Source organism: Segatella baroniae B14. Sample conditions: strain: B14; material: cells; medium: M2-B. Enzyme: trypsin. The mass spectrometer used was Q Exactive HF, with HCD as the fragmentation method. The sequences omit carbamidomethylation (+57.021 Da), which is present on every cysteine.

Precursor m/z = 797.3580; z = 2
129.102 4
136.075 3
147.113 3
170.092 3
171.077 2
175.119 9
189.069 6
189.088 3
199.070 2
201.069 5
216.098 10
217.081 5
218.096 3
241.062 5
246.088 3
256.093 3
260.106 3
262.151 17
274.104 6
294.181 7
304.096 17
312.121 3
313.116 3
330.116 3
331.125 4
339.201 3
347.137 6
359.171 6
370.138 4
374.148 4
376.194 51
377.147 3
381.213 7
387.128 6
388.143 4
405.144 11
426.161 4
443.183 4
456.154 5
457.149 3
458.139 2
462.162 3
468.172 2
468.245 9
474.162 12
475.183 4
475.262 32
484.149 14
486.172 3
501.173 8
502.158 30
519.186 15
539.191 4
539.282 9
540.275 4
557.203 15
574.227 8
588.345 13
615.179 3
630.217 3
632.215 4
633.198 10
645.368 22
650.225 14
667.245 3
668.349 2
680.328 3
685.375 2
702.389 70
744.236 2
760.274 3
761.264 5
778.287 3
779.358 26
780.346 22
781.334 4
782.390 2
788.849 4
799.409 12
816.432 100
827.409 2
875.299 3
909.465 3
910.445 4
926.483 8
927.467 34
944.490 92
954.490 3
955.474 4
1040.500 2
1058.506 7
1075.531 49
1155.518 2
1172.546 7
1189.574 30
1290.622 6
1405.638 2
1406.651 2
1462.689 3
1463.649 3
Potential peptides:
1) MGDTNMQNGGLVNSR | 99%
PTMs: none
Elemental formula: C61H104N22O24S2
Mass error: -1.3 ppm
Intensity explained: 74%
Bond coverage: 13 of 14
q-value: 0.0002
Protein match: TonB-dependent receptor domain protein (PBR_1380, D8DSX8)
Protein positions: 151-165
Explained peaks: 175.12 y1 | 189.07 b2 | 189.09 internal DT-CO | 199.07 internal DT-H2O | 216.10 internal TN | 217.08 internal DT | 256.09 internal GDT-H2O | 260.11 internal MQ | 262.15 y2 | 274.10 internal GDT | 304.10 b3 | 313.12 internal DTN-H2O | 331.13 internal DTN | 347.14 internal TNM | 359.17 y3-NH3 | 374.15 internal NMQ | 376.19 y3 | 377.15 a4 | 388.14 internal GDTN | 405.14 b4 | 462.16 internal DTNM | 475.26 y4 | 501.17 b5-H2O | 502.16 b5-NH3 | 519.19 b5 | 588.35 y5 | 632.22 b6-H2O | 633.20 b6-NH3 | 645.37 y6 | 650.23 b6 | 702.39 y7 | 760.27 b7-H2O | 761.26 b7-NH3 | 778.29 b7 | 788.85 precursor-NH3++ | 799.41 y8-NH3 | 816.43 y8 | 875.30 b8-NH3 | 926.48 y9-H2O | 927.47 y9-NH3 | 944.49 y9 | 1058.51 y10-NH3 | 1075.53 y10 | 1172.55 y11-NH3 | 1189.57 y11 | 1290.62 y12 | 1405.64 y13 | 1406.65 y13 isotope